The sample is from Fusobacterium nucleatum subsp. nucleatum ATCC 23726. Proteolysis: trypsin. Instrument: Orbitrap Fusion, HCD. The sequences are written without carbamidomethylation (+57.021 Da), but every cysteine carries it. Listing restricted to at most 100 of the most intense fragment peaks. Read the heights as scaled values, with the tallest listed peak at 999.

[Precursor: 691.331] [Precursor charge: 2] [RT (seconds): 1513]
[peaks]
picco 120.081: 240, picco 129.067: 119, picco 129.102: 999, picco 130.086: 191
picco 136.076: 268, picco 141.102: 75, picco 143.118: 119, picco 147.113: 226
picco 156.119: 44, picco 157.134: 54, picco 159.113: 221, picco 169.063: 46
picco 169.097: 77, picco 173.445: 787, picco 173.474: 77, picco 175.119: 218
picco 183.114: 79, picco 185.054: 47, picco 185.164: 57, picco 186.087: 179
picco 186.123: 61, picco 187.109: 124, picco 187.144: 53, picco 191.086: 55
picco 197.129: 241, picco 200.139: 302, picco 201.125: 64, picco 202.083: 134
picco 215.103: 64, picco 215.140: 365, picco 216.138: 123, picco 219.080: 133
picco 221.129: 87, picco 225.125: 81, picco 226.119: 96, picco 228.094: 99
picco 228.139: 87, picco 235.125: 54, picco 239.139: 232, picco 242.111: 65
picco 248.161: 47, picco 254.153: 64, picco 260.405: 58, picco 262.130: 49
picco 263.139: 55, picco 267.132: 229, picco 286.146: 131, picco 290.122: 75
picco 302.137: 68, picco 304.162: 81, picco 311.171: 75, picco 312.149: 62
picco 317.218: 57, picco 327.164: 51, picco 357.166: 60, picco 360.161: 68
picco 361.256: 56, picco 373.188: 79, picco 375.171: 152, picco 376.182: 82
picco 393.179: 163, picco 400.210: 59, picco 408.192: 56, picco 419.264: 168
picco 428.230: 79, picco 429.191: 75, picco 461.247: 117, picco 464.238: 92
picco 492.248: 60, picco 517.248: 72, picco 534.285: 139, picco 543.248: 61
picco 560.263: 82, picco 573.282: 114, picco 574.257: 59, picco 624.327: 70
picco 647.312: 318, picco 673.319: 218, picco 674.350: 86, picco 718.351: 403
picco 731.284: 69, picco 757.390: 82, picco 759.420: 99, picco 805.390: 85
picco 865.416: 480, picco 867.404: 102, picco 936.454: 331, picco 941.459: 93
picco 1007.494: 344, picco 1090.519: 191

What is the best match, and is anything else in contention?
1) NLM[Oxidation]AAFAGESQAR (0.99)

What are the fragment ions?
120.081 immonium F; 175.119 y1+; 200.139 a2+; 228.139 b2+; 311.171 b3-CH4SO+; 357.166 b3-H2O+; 375.171 b3+; 461.247 y4+; 517.248 b5+; 647.312 y6+; 718.351 y7+; 865.416 y8+; 936.454 y9+; 1007.494 y10+

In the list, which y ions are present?
y1, y4, y6, y7, y8, y9 and y10.

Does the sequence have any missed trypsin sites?
Zero.

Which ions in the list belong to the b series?
b2, b3 and b5.

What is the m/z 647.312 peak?
The signal at m/z 647.312 is annotated y6+: the last 6 residues (GESQAR), charge 1+.